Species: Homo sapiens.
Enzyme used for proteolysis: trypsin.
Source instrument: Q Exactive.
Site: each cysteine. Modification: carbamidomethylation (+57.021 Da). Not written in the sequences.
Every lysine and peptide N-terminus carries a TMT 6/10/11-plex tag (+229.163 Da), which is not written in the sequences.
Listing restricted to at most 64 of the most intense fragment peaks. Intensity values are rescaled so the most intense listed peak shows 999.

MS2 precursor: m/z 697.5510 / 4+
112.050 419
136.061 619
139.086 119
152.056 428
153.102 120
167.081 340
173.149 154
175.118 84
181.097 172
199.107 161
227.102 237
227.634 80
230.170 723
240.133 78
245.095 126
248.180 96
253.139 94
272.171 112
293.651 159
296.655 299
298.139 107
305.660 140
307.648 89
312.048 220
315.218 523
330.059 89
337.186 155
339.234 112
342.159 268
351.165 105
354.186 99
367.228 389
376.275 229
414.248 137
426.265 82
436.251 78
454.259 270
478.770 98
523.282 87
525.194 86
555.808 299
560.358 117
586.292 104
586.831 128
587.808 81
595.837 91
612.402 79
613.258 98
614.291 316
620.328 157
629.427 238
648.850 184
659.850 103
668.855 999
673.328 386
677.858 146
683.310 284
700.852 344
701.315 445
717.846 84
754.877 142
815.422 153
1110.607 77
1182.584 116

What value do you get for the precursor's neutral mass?
2786.175 Da, from (m/z − 1.00728) × 4.

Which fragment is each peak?
376.275 is y1 +K, 629.427 is y3 +PR, 315.218 is y3^2, 367.228 is b1 +H, 454.259 is b2 +S, 227.634 is b2^2, 614.291 is b3 +C, 307.648 is b3^2, 701.315 is b4 +S, 351.165 is b4^2, 612.402 is y3-NH3, 414.248 is y5-H3PO4^2, 478.770 is y6-H3PO4^2, 587.808 is y8-H3PO4^2, 700.852 is y10-H3PO4^2, 436.251 is b2-H2O, 683.310 is b4-H2O, 342.159 is b4-H2O^2, 339.234 is a1, 426.265 is a2, 586.292 is a3, 673.328 is a4, 298.139 is internal PEA, 230.170 is cleaved tag

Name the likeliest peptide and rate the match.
{"HSCSPM(ox)GDGDPEAM(ox)EES(ph)PRK": "99%"}

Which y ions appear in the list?
y1 and y3.

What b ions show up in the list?
b1, b2, b3 and b4.

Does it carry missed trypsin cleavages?
1; cleavage was missed after R19.

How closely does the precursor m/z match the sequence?
Calculated m/z 697.5511 implies an error of -0.1 ppm.